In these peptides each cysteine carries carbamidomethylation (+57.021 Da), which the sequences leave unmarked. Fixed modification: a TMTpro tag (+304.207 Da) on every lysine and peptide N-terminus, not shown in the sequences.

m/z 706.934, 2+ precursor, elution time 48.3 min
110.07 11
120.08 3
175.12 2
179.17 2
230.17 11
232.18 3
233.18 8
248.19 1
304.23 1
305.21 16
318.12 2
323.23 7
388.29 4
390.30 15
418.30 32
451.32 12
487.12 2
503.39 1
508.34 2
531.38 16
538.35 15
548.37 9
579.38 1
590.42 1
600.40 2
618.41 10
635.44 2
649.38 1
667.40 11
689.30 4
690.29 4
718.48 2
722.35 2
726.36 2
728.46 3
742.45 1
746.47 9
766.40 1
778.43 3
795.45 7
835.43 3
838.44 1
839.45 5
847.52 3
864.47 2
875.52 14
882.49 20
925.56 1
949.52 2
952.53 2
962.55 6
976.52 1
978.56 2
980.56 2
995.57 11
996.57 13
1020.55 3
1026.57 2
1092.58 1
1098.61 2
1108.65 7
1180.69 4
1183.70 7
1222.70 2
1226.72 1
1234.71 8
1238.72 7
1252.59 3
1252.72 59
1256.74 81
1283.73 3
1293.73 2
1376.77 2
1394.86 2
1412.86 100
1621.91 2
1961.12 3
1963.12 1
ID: ILSQESK
How sure: very high, 98%
Modified residues: only the fixed ones | Chemical formula: C50[13C]14H111N11[15N]4O19 | Monoisotopic mass: 1411.8532 Da | Backbone bonds with an ion: 6 of 6 | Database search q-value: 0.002 | Observed mass: 1411.853 Da | Cleavage: one end was not made by the enzyme | Stretches of unproven order: none
Peak identities: y(1)+ +K (451.32); y(2)+ +S (538.35); y(3)+ +E (667.40); y(4)+ +Q (795.45); y(5)+ +S (882.49); y(6)+ +L (995.57); b(1)+ +I (418.30); b(2)+ +L (531.38); b(3)+ +S (618.41); b(4)+ +Q (746.47); b(5)+ +E (875.52); b(6)+ +S (962.55); y(3)-H2O+ (649.38); y(4)-NH3+ (778.43); y(5)-H2O+ (864.47); b(3)-H2O+ (600.40); b(4)-H2O+ (728.46); a(1)+ (390.30); a(2)+ (503.39); a(3)+ (590.42); a(4)+ (718.48); a(5)+ (847.52); prec+ (1412.86); whole tag (305.21); y(6)+ isotope (996.57)

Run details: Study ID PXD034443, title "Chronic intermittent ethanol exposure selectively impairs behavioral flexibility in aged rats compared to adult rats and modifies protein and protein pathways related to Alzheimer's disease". Sample origin: Rattus norvegicus. The protease here was trypsin. Spectrometer: Q Exactive HF.